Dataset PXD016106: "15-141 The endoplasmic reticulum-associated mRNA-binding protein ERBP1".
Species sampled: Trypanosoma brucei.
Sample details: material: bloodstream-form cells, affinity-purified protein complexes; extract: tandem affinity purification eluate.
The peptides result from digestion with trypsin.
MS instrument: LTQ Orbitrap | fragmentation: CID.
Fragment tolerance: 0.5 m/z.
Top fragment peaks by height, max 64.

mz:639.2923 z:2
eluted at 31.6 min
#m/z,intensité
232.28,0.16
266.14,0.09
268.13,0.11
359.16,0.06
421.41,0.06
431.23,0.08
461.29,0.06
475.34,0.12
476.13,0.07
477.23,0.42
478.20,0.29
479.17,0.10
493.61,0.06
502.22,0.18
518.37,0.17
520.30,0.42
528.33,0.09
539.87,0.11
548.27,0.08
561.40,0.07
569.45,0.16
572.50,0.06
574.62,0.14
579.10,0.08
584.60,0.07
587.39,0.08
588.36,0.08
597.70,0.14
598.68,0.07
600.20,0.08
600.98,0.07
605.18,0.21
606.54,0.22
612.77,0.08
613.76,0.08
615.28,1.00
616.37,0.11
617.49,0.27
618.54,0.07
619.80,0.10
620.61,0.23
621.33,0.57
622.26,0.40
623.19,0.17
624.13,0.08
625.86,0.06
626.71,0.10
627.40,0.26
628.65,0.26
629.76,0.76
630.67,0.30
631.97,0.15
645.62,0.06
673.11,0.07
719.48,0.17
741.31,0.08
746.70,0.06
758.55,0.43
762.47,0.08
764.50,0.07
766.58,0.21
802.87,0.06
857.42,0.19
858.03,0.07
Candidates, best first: {"DSAM[Oxidation]VIPSNDGR": "99%"}
Modified residues: oxidation on M4; Formula: C50H84N16O21S; Calculated mass: 1276.5718 Da; Precursor error: -1.3 ppm; Share of listed intensity explained: 27%; Bond coverage: 5 of 11; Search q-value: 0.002; Protein: Glycerol-3-phosphate dehydrogenase (Tb11.02.5280, Q384S7); Protein positions: 329-340; Species: Trypanosoma brucei; Neutral mass: 1276.570 Da; Order not shown by the fragments: D1-M4, I6-P7, N9-D10, G11-R12
Annotated peaks: b6-H2O (615.28); y7 (758.55); b5 (520.30); y6-H2O (627.40); y8 (857.42); b5-H2O (502.22); y2 (232.28); b6-H2O iso1 (616.37); y5 (548.27); y4 (461.29); b4 (421.41)